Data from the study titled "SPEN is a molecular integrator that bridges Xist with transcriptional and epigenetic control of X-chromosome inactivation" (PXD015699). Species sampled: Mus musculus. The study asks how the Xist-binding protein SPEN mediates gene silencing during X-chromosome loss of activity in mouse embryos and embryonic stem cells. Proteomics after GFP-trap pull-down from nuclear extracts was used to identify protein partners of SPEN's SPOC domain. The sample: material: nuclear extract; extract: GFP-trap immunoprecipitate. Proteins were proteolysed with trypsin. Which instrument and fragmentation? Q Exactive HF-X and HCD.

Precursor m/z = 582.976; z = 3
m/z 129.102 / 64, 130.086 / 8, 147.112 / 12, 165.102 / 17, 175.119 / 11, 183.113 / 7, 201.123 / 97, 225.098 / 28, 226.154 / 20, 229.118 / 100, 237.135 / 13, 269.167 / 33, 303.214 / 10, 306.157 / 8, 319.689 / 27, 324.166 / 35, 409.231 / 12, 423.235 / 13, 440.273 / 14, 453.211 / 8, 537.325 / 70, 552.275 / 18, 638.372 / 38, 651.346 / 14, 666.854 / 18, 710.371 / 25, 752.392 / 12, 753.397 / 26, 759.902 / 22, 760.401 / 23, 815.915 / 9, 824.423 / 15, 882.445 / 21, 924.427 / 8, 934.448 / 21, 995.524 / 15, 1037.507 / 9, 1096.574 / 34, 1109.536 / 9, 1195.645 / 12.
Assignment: VEVSHVTLEDTPHRK
ID confidence: very strong, 99%
Monoisotopic mass: 1745.9060 Da; Share of listed intensity explained: 89%; Backbone bonds with an ion: 14 of 14; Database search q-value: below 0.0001; From protein: Zinc finger CCCH domain-containing protein 13 (Zc3h13, E9Q784); Observed mass: 1745.906 Da
Marked peaks:
m/z 147.112: y1
m/z 303.214: y2
m/z 440.273: y3
m/z 537.325: y4
m/z 269.167: y4++
m/z 638.372: y5
m/z 319.689: y5++
m/z 753.397: y6
m/z 882.445: y7
m/z 995.524: y8
m/z 1096.574: y9
m/z 1195.645: y10
m/z 666.854: y11++
m/z 710.371: y12++
m/z 759.902: y13++
m/z 824.423: y14++
m/z 229.118: b2
m/z 552.275: b5
m/z 651.346: b6
m/z 752.392: b7
m/z 1109.536: b10
m/z 129.102: y1-H2O
m/z 130.086: y1-NH3
m/z 815.915: y14-NH3++
m/z 201.123: a2
m/z 225.098: SH internal
m/z 237.135: HV internal
m/z 306.157: VSH-H2O internal
m/z 324.166: VSH internal
m/z 423.235: VSHV internal
m/z 453.211: EVSH internal
m/z 760.401: y13++ isotope